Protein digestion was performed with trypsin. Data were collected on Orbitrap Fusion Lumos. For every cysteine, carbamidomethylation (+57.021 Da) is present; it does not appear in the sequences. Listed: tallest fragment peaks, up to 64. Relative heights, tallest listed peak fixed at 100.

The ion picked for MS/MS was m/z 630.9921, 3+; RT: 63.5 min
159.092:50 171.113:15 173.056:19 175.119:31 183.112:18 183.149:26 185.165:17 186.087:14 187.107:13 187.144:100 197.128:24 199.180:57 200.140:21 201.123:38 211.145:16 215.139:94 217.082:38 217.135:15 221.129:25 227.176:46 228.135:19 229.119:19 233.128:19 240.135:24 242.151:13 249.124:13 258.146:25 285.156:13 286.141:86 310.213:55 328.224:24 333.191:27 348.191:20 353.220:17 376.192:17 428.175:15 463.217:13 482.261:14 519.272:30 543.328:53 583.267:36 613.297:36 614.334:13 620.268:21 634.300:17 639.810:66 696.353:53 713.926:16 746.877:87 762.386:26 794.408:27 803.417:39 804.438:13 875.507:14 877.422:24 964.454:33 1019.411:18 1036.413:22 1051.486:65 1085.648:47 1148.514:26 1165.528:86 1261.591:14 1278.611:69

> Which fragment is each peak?
- 333.191: y2+
- 519.272: y3+
- 634.300: y4+
- 877.422: y6+
- 964.454: y7+
- 1051.486: y8+
- 1165.528: y9+
- 583.267: y9++
- 1278.611: y10+
- 639.810: y10++
- 696.353: y11++
- 746.877: y12++
- 803.417: y13++
- 173.056: b2+
- 286.141: b3+
- 1261.591: y10-NH3+
- 794.408: y13-H2O++
- 482.261: b5-H2O+
- 258.146: a3+
- 187.144: int LT-CO
- 197.128: int LT-H2O
- 199.180: int IL-CO
- 200.140: int LN-CO
- 201.123: int DI-CO
- 215.139: int LT
- 227.176: int IL
- 228.135: int LN
- 229.119: int DI
- 310.213: int ILT-H2O
- 328.224: int ILT
- 159.092: immonium W

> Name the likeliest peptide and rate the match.
GDILTLLNSSN[+0.9840]KDWWK
Conf.: almost certain, 99%

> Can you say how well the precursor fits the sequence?
The calculated m/z is 630.9914, so the error is +1.1 ppm.

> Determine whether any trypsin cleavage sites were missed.
The enzyme failed to cut after K12, giving a count of 1.

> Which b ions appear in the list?
b2 and b3.